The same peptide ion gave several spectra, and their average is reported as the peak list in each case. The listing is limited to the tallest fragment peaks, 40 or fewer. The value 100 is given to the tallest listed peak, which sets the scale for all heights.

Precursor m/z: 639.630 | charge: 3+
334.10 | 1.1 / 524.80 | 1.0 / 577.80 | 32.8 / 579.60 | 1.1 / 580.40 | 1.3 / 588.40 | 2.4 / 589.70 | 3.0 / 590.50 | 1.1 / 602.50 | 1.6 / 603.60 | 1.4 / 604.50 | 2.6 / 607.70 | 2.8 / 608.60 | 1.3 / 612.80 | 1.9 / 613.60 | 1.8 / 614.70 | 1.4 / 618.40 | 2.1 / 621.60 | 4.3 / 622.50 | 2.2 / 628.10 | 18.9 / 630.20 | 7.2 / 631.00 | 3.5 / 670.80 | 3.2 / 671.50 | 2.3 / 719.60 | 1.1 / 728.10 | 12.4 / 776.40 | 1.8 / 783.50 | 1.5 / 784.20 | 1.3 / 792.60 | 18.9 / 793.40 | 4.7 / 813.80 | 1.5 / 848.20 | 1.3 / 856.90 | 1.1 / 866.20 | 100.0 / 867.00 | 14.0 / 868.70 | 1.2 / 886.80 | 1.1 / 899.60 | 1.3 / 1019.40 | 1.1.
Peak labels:
| m/z | ion |
|---|---|
| 577.80 | y14+++ |
| 589.70 | y10++ |
| 604.50 | y5 |
| 607.70 | b10++ |
| 670.80 | y11++ |
| 728.10 | y12++ |
| 792.60 | y13++ |
| 866.20 | y14++ |
Matches:
- GEFENYEESEVSEIKK [strong]
Modifications: none
Molecular formula: C83H125N19O33
Matched intensity: 66%
Bonds covered: 7 of 15
Protein's organism: Schizosaccharomyces pombe
Order not fixed by the main ion series: G1-E2, E7-E10, S12-K16

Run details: Organism: Schizosaccharomyces pombe. Fragmentation = CID. Fragments were measured at unit resolution, so match them within 0.5 m/z.